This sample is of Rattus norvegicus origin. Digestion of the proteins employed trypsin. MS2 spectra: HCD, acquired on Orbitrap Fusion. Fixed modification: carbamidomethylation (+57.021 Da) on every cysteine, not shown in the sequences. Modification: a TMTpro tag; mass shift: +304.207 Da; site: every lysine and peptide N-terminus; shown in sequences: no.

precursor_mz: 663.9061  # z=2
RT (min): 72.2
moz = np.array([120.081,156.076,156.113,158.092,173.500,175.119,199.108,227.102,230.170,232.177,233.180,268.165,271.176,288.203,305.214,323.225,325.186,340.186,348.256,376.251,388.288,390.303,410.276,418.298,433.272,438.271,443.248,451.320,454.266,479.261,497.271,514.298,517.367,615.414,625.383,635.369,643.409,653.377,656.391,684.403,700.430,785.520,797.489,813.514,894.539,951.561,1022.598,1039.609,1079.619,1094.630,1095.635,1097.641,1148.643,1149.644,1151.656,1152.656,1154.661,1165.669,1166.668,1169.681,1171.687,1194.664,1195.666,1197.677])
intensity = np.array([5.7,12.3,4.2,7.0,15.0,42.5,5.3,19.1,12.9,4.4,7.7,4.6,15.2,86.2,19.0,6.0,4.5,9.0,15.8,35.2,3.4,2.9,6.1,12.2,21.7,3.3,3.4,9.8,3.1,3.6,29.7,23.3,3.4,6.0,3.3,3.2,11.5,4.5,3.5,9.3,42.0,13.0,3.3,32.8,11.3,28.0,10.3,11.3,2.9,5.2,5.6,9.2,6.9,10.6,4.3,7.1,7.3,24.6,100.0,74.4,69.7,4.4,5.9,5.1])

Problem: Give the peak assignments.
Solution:
y1 +R 175.119
y2 +I 288.203
y4 +PE 514.298
y6 +GL 684.403
y7 +L 797.489
y8 +P 894.539
y9 +G 951.561
b1 +A 376.251
b2 +G 433.272
b4 +PL 643.409
b5 +G 700.430
b6 +L 813.514
b8 +PE 1039.609
y1-NH3 158.092
y2-NH3 271.176
y4-NH3 497.271
a1 348.256
a4 615.414
a6 785.520
int(PE-CO) 199.108
int(PE) 227.102
int(GPL) 268.165
int(GPLG) 325.186
int(LPE) 340.186
cleaved tag 305.214

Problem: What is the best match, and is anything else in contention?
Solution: AGPLGLPEIR
How sure: 99%
Other contenders: nothing close

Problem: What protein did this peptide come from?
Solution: Phosphatase and actin regulator 1 (Phactr1, P62024), residues 354 to 363.